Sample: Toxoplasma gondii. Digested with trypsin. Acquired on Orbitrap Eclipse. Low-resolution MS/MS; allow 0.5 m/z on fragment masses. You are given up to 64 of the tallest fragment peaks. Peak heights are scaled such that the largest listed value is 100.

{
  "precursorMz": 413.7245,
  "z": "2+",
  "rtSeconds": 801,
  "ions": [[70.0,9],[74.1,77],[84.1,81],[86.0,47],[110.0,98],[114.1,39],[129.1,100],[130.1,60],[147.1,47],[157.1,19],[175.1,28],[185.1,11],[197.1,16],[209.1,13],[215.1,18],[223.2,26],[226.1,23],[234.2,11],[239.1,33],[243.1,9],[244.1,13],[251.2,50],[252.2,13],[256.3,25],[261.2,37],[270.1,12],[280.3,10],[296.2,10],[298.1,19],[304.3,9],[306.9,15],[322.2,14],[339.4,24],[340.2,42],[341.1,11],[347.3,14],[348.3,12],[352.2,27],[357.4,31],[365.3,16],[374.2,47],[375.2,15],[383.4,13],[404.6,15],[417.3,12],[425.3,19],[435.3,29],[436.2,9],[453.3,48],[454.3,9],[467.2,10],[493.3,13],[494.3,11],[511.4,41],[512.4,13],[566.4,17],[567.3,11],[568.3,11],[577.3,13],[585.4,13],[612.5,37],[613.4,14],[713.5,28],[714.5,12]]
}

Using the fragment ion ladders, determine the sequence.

The precursor ion (m/z 413.7245, charge 2+) has a neutral mass of 825.434 Da.

y-ion ladder, read starting at the C-terminus, from H2O plus a proton (19.018):
y1 147.1: +128.1 = K/Q
y2 261.2: +114.1 = N
y3 374.2: +113.0 = L/I
y4 511.4: +137.2 = H
y5 612.5: +101.1 = T
y6 713.5: +101.0 = T
Whole peptide (MH+) minus the last y ion: 112.9 = possibly L/I

b series, N-terminal end first, starting from the mass of a proton (1.007):
b1 114.1: +113.1 = possibly L/I
b2 215.1: +101.0 = T
b4 453.3: +238.2 = possibly H + T
b5 566.4: +113.1 = L/I
From the last b ion up to MH+ less water: 242.0 = possibly E + L/I, or K/Q + N

So far the sequence reads [113.1]TTHLN(K/Q), with masses in place of the unread parts. Leu and Ile weigh the same, so both are written L.

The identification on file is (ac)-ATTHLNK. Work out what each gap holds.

(ac)-A weighs 113.048, for the gap of 113.1.
Its calculated mass is 825.434 Da, and the precursor gives 825.434.

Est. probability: 99%
Fragment assignments: 110.0: Imm-H, 114.1: b1, 129.1: y1-H2O, 147.1: y1, 197.1: b2-H2O, 215.1: b2, 244.1: y2-NH3, 256.3: y4^2, 261.2: y2, 298.1: b3-H2O, 306.9: y5^2, 357.4: y6^2, 374.2: y3, 375.2: y3 isotope, 435.3: b4-H2O, 436.2: b4-H2O isotope, 453.3: b4, 454.3: b4 isotope, 511.4: y4, 512.4: y4 isotope, 566.4: b5, 612.5: y5, 613.4: y5 isotope, 713.5: y6, 714.5: y6 isotope